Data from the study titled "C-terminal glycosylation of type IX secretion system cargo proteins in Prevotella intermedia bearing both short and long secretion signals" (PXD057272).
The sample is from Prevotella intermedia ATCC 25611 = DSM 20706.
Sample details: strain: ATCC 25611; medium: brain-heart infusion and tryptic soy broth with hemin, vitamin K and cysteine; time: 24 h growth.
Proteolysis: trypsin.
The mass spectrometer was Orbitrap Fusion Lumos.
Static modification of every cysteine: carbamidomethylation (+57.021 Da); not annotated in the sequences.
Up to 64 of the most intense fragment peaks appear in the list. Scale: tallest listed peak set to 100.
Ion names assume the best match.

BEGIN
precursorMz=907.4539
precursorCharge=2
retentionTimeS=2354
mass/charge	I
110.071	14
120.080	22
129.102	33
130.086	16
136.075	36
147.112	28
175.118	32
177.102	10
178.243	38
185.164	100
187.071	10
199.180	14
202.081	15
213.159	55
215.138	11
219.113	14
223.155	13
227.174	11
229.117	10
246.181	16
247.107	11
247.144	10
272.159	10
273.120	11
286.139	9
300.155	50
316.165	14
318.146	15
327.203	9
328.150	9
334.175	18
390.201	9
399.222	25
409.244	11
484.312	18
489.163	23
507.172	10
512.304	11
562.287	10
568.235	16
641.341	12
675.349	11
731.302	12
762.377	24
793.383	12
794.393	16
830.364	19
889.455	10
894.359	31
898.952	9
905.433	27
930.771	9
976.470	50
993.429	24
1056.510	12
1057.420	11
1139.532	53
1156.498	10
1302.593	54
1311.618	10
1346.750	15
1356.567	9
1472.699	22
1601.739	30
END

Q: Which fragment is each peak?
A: y1 147.112, y2 246.181, y3 409.244, y5 675.349, y6 762.377, y7 905.433, y8 976.470, y9 1139.532, y10 1302.593, y12 1472.699, y13 1601.739, b2 213.159, b4 399.222, b5 512.304, y1-H2O 129.102, y1-NH3 130.086, a2 185.164, a5 484.312, internal EG 187.071, internal IEG 300.155, internal GLY 334.175, imm(H) 110.071, imm(Y) 136.075

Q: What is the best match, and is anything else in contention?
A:
1. VIEGLYYAE(me)SHEYVK	very likely

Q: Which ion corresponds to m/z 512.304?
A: The peak at m/z 512.304 comes from b5, that is, the first 5 residues (VIEGL), charge 1+.

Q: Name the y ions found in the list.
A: y1, y2, y3, y5, y6, y7, y8, y9, y10, y12 and y13.

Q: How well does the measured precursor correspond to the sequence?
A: The computed m/z is 907.4540; the error is therefore -0.1 ppm.

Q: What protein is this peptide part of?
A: Glycine cleavage system H protein (gcvH, A0A0H5B6Z5), residues 4 to 18.